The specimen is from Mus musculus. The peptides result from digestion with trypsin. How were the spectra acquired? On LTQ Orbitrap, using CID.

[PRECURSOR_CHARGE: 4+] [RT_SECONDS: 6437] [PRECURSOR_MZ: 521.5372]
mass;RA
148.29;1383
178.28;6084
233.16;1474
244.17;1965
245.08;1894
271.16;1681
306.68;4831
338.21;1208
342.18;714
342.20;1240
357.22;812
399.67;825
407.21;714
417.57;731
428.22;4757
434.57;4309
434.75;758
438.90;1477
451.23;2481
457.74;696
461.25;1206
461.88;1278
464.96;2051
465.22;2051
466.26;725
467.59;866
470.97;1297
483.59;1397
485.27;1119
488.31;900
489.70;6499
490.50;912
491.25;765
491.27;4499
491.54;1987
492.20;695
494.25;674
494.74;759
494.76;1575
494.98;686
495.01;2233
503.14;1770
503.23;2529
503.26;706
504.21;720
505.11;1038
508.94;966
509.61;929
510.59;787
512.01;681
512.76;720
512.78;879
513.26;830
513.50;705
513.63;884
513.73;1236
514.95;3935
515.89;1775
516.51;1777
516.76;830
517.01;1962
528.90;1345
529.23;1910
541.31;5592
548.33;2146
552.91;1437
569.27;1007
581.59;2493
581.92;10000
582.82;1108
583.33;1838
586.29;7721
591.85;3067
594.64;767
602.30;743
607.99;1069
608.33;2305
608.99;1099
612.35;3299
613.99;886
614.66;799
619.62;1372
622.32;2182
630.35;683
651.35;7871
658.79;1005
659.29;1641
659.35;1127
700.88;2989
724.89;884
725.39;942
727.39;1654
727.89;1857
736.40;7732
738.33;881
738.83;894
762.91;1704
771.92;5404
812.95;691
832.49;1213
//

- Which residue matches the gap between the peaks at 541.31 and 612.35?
  The peaks are 71.04 apart, matching alanine (A) with residue mass 71.04.

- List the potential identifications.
  RGDVLAAW(diox)SGIRPLVTDPK (0.90)

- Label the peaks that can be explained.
  y13++ 736.40; b5 541.31; y14++ 771.92; b6++ 306.68; b4 428.22; y13+++ 491.27; y14+++ 514.95; b6 612.35; y11++ 591.85; y12++ 700.88; b8++ 451.23; y10++ 548.33; y2 244.17; y13-H2O++ isotope 727.89; y11-NH3++ 583.33; b14++ 762.91; b5++ 271.16; y13-H2O++ 727.39; b12+++ 438.90; b7++ 342.20; b14+++ 508.94; b17+++ 613.99; y12+++ 467.59; b9++ 494.74

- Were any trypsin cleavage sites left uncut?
  Yes, 1; the enzyme did not cut after R1.

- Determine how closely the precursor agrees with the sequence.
  Calculated m/z: 521.5378; error: -1.2 ppm.

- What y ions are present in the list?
  y2, y10, y11, y12, y13 and y14.